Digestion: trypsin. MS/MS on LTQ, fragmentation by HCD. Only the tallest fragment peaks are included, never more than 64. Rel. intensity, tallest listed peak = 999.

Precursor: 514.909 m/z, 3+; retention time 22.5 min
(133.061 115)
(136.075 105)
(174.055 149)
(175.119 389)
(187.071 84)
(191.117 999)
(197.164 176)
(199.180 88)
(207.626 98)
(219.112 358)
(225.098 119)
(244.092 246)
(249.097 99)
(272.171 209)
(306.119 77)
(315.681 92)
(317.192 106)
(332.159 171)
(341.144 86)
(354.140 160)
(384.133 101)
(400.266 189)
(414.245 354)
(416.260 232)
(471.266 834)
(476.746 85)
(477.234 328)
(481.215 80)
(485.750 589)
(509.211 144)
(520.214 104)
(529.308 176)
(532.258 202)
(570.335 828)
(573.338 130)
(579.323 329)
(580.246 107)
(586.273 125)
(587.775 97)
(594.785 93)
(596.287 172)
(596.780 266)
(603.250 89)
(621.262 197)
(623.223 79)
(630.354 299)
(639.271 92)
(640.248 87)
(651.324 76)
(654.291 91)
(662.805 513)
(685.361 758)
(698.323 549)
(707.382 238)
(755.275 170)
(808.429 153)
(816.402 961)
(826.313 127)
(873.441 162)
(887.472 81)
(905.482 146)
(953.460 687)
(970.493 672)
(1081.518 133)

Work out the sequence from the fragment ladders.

Precursor record: m/z 514.909 | charge 3+ | neutral mass 1541.705 Da.

The y ladder begins at 19.018 (water plus a proton) and is read from the C-terminus:
y1 175.119: +156.101 = R
y3 317.192: +142.073 = a gap consistent with A + A
y4 414.245: +97.053 = P
y5 471.266: +57.021 = G
y6 570.335: +99.069 = V
y7 685.361: +115.026 = D
y8 816.402: +131.041 = M
y9 953.460: +137.058 = H
y10 1081.518: +128.058 = Q
Gap from the last y ion to MH+: 461.19 = a gap, left open

Sequence with mass gaps: [gap 461.19]QHMDVGP[gap 142.073]R.

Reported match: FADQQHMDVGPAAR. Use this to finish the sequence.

FADQ weighs 461.191, for the gap of 461.19.
AA weighs 142.074, for the gap of 142.073.
Total: 1541.705 Da calculated, 1541.705 Da from the precursor.

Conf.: firm, 99%
Ion assignments: 191.117 = a2, 816.402 = y8, 471.266 = y5, 570.335 = y6, 685.361 = y7, 953.460 = y9, 698.323 = y13^2, 662.805 = y12^2, 175.119 = y1, 219.112 = b2, 414.245 = y4, 477.234 = y9^2, 596.780 = y11-NH3^2, 244.092 = internal DQ, 532.258 = y10-H2O^2, 596.287 = y11-H2O^2, 509.211 = internal DQQH, 1081.518 = y10, 317.192 = y3, 384.133 = internal HMD, 207.626 = y4^2, 654.291 = y12-NH3^2, 187.071 = internal AD
Probably mixed in: HSEPSTPTQYGALR/3 at m/z 515.26, with 225.098 = b2, 354.140 = b3, 416.260 = y4, 579.323 = y5, 639.271 = b6, 707.382 = y6, 808.429 = y7, 905.482 = y8